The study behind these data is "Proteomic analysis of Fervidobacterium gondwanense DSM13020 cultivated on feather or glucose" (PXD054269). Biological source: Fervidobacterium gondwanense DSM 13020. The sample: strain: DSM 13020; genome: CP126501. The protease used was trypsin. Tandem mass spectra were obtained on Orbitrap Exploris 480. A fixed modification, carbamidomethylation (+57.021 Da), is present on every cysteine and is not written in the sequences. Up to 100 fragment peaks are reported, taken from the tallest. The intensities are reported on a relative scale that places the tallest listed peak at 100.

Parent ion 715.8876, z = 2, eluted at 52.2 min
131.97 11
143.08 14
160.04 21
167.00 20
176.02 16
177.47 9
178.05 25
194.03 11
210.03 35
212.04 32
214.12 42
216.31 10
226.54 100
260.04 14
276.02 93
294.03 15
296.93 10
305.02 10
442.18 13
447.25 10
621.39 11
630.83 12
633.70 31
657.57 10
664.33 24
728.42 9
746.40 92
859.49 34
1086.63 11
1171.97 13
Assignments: y5 447.25; y8 +PTT 746.40; y9 +I 859.49; y11 +NI 1086.63; b2 +AA 143.08; b3 +A 214.12; b5-NH3 442.18
Candidate: AAAMNIIPTTTGAAK [0.90]
Mods: none | Molecular formula: C61H107N17O20S | Theoretical neutral mass: 1429.7599 Da | Precursor mass error: +0.5 ppm | Matched intensity: 28% | Cleavages seen: 6 of 14 | Protein's organism: Fervidobacterium gondwanense | Precursor neutral mass: 1429.761 Da | Residues whose order the peaks leave open: N5-I6, P8-T10, T11-K15